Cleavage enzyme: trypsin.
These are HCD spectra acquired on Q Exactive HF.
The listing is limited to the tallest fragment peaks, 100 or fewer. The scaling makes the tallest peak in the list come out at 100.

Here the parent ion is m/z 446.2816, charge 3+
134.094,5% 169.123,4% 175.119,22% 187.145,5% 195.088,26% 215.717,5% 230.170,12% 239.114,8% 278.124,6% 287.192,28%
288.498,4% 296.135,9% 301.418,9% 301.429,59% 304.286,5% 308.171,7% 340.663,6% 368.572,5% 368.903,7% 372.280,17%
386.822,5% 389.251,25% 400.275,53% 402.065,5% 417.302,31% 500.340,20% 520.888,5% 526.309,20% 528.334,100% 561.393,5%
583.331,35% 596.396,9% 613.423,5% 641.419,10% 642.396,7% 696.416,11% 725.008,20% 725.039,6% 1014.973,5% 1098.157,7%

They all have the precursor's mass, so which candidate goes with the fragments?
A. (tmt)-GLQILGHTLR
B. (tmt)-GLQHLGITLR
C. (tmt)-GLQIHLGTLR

Answer: A

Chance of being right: 99%
Marked peaks: 175.119 [y1+], 195.088 [int(GH)], 230.170 [intact tag], 239.114 [int(HT)], 278.124 [int(GHT-H2O)], 287.192 [b1+], 296.135 [int(GHT)], 308.171 [int(LGH)], 372.280 [a2+], 389.251 [y3+], 400.275 [b2+], 500.340 [a3+], 526.309 [y4+], 528.334 [b3+], 583.331 [y5+], 613.423 [a4+], 641.419 [b4+], 696.416 [y6+]